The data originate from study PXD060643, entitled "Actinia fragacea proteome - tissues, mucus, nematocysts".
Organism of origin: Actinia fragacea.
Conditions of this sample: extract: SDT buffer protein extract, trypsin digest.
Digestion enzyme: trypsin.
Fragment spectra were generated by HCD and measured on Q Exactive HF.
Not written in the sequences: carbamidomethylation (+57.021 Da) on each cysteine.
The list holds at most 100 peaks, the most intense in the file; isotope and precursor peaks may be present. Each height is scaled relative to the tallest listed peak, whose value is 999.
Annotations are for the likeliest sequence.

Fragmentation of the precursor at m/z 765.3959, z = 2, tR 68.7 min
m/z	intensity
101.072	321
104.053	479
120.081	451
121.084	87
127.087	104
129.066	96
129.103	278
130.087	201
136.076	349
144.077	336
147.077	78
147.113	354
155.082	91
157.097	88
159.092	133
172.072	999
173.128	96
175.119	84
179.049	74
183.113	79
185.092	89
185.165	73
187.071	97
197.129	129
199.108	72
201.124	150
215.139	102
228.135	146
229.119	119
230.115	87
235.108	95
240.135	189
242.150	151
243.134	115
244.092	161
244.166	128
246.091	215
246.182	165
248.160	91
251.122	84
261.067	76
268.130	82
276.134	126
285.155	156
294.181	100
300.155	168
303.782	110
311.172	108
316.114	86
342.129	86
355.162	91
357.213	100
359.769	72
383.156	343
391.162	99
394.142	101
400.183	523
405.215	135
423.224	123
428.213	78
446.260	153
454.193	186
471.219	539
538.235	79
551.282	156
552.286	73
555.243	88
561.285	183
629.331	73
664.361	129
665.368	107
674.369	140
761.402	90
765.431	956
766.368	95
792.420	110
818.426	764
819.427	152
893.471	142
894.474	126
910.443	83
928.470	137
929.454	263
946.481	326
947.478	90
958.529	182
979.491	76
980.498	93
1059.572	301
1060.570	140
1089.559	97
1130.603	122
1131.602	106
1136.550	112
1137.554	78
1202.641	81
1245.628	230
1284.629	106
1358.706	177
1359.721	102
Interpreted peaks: 172.07 b1, 818.43 y8, 471.22 b4, 400.18 b3, 147.11 y1, 383.16 b3-NH3, 144.08 a1, 946.48 y9, 101.07 immonium Q, 1059.57 y10, 129.10 y1-H2O, 929.45 y9-NH3, 1245.63 y12, 130.09 y1-NH3, 454.19 b4-NH3, 561.29 y5, 1358.71 y13, 300.16 internal-LDA, 246.18 y2, 285.16 b2, 446.26 y4, 819.43 y8 iso1, 242.15 internal-LQ, 201.12 internal-SL, 1060.57 y10 iso1, 674.37 y6, 928.47 y9-H2O, 1130.60 y11, 229.12 internal-LD, 1131.60 y11 iso1, 1359.72 y13 iso1, 357.21 y3-H2O, 187.07 internal-DA, 173.13 internal-SL-CO, 947.48 y9 iso1, 761.40 y7, 316.11 internal-DAE, 268.13 b2-NH3, 183.11 internal-SL-H2O, 428.21 internal-DALQ
Proposed sequence: (+43.01)-QLDALQGSLDAEVK
P(correct): 90%
Other contenders: none found
Elemental formula: C64H108N18O25 | Theoretical neutral mass: 1528.7733 Da | Precursor mass error: +2.6 ppm | Matched intensity: 53% | Cleavages seen: 12 of 13 | Observed mass: 1528.777 Da | Order not shown by the fragments: A11-E12